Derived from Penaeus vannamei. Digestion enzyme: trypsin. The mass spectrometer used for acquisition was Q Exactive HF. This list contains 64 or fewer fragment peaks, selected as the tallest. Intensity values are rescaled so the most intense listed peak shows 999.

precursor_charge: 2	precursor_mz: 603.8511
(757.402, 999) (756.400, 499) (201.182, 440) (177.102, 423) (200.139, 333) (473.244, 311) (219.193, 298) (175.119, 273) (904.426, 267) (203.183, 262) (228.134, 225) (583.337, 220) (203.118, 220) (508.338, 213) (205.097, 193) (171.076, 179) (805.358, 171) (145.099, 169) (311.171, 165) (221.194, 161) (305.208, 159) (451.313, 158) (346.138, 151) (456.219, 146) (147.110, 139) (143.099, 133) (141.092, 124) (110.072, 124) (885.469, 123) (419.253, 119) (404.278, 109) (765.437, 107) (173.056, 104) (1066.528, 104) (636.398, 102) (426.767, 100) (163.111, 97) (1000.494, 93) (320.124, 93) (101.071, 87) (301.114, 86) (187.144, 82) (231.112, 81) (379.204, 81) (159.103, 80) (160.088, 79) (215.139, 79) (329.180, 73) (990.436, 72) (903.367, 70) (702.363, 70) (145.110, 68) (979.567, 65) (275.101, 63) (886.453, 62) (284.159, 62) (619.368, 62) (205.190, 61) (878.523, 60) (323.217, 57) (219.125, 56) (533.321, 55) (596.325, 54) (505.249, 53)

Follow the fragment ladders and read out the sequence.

Given a precursor m/z of 603.8511 and a charge of 2+, the neutral mass equals 1205.688 Da.

We read the y series from the C-terminus, starting from water plus a proton (19.018):
y1 451.313: +432.295 = K(+304.21)
y2 508.338: +57.025 = G
y3 636.398: +128.060 = Q
y4 765.437: +129.039 = E
y5 878.523: +113.086 = L/I
y6 979.567: +101.044 = T
Last y ion to MH+: 227.13 = a gap that fits A + R, or L/I + N, or Q + V (order open)

b ions, from the N-terminus, starting at a proton (1.007):
b2 228.134: +227.127 = a gap that fits A + R, or L/I + N, or Q + V (order open)
b3 329.180: +101.046 = T

What the steps support is [gap 227.127]TLEQGK[+304.2054]; they leave the rest open. L is written for L/I.

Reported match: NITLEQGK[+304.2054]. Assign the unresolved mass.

227.127: NI, 227.127 by calculation
Its calculated mass is 1205.692 Da, and the precursor gives 1205.688.

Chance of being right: 0.99
What each peak is: 101.071 imm Q; 200.139 a2; 228.134 b2; 311.171 b3-H2O; 329.180 b3; 451.313 y1; 508.338 y2; 619.368 y3-NH3; 636.398 y3; 765.437 y4; 878.523 y5; 979.567 y6